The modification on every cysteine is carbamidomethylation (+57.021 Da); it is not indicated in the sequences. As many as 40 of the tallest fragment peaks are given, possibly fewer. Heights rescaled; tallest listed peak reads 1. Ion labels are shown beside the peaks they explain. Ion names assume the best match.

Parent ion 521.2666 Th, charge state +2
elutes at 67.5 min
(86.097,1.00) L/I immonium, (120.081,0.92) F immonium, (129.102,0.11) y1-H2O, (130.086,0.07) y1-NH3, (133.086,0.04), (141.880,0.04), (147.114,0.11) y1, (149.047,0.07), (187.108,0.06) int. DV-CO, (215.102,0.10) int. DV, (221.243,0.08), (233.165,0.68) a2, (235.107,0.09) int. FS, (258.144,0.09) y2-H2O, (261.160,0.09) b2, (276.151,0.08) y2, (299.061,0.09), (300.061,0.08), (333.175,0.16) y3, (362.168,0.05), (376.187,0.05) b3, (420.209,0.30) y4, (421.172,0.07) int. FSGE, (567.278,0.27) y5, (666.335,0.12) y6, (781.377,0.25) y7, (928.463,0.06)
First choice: LFDVFSGEK - 99%
Bond coverage: 7 of 8; Species: Streptococcus pneumoniae; Observed mass: 1040.519 Da; Order taken from the database: L1-F2

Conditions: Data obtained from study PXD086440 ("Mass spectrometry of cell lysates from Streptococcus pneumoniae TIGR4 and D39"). The study covers Streptococcus pneumoniae TIGR4 and Streptococcus pneumoniae D39. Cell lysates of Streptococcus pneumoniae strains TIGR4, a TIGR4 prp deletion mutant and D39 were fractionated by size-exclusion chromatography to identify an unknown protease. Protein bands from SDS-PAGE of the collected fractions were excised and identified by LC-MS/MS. The sample: strain: D39; genotype: wild type; material: cell lysate; extract: size-exclusion fractions 4-5, >10 kDa, SDS-PAGE band. Protease: trypsin. Mass spectrometer used: Q Exactive HF.